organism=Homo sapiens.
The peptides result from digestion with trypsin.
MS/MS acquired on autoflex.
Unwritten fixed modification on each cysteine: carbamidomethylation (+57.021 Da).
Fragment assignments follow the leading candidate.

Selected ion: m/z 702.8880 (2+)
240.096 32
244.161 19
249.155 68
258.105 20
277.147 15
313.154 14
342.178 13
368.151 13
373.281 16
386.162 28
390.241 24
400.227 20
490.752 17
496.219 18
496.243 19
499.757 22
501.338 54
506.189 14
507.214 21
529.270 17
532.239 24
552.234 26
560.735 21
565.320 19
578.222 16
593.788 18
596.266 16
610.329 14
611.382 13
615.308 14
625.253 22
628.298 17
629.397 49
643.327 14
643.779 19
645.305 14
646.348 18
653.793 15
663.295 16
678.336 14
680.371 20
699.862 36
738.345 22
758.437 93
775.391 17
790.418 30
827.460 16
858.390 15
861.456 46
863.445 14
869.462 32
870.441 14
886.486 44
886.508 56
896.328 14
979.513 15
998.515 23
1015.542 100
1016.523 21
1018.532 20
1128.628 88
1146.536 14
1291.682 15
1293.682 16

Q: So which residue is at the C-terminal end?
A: Lysine, i.e. K.

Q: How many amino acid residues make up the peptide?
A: The peptide is 11 residues long.

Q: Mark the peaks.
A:
ion	m/z
a2	249.16
y3	373.28
b3	390.24
y8-NH3^2+	499.76
y4	501.34
y5	629.40
y10^2+	646.35
y6	758.44
y7-NH3	869.46
y7	886.51
y8-NH3	998.52
y8	1015.54
y9	1128.63
y10	1291.68

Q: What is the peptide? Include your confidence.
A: IYLEQEQQILK (secure)